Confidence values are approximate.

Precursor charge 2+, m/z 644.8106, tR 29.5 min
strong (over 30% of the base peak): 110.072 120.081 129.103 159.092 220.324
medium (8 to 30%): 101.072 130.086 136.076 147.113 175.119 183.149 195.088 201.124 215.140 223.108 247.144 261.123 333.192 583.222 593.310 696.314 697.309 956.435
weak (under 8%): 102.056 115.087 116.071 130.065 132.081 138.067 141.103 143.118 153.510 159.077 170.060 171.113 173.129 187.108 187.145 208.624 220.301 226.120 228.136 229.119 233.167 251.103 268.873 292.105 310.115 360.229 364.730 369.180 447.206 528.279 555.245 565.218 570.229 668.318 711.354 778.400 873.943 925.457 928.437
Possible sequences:
1) HGDSWLPYWK (prob. 99%)
Modified residues: none | Chemical formula: C63H81N15O15 | Calculated mass: 1287.6037 Da | Precursor mass error: +2.3 ppm | Backbone bonds with an ion: 6 of 9 | Source protein: Dipeptidyl peptidase 1 (BN1205_055330, B9QIL3) | Residues: 589-598 | Precursor neutral mass: 1287.607 Da
Annotated peaks: 147.113 y1 +K, 333.192 y2 +W, 593.310 y4 +PY, 195.088 b2 +HG, 310.115 b3 +D, 583.222 b5 +SW, 696.314 b6 +L, 956.435 b8 +PY, 129.103 y1-H2O, 130.086 y1-NH3, 292.105 b3-H2O, 565.218 b5-H2O, 668.318 a6, 928.437 a8, 447.206 internal PYW, 110.072 Imm-H, 136.076 Imm-Y, 159.092 Imm-W

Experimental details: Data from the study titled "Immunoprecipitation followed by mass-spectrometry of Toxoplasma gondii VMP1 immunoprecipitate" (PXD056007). Biological source: Toxoplasma gondii RH. Conditions of this sample: strain: RH TIR1; material: tachyzoites grown in human foreskin fibroblasts; genotype: VMP1 auxin-inducible degron, HA-tagged; treatment: no auxin (IAA); time: 48 h post-infection; extract: anti-HA immunoprecipitate. Protease for the digest: trypsin. For these measurements the instrument was Q Exactive HF and fragmentation was done by HCD.